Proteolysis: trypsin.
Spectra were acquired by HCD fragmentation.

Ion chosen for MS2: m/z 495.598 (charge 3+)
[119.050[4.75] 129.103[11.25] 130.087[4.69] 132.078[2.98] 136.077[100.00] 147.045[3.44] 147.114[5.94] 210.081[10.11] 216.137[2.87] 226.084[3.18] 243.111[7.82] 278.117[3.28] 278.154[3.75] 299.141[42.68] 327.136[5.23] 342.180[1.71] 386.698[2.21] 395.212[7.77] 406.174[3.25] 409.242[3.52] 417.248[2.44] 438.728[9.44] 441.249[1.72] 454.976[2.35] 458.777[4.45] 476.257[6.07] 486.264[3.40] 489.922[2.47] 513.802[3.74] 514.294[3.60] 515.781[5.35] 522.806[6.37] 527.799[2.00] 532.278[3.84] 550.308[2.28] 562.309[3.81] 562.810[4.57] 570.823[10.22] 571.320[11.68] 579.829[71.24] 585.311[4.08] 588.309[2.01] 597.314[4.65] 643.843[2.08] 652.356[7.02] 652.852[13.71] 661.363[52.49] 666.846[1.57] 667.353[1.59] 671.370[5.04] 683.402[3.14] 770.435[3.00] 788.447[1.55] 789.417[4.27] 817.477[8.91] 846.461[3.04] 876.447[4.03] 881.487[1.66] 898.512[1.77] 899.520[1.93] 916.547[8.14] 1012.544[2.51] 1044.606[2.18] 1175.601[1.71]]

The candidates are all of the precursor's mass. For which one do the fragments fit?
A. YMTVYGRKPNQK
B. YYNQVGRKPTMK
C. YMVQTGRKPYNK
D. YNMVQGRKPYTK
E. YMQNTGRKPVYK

YYNQVGRKPTMK, listed as B. Matched b and y ions by option: 3 for A, 12 for B, 2 for C, 3 for D and 5 for E.

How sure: very high
Identified fragments: [(129.10, "y1-H2O"), (130.09, "y1-NH3"), (136.08, "Y immonium"), (147.11, "y1"), (243.11, "internal NQ"), (278.12, "internal YN"), (278.15, "y2"), (299.14, "a2"), (327.14, "b2"), (342.18, "internal NQV"), (406.17, "internal YNQ"), (409.24, "y7 2+"), (458.78, "y8 2+"), (476.26, "y4"), (489.92, "precursor-NH3 3+"), (513.80, "y9-H2O 2+"), (514.29, "y9-NH3 2+"), (522.81, "y9 2+"), (570.82, "y10-H2O 2+"), (571.32, "y10-NH3 2+"), (579.83, "y10 2+"), (652.36, "y11-H2O 2+"), (652.85, "y11-NH3 2+"), (661.36, "y11 2+"), (817.48, "y7"), (899.52, "y8-NH3"), (916.55, "y8"), (1044.61, "y9")]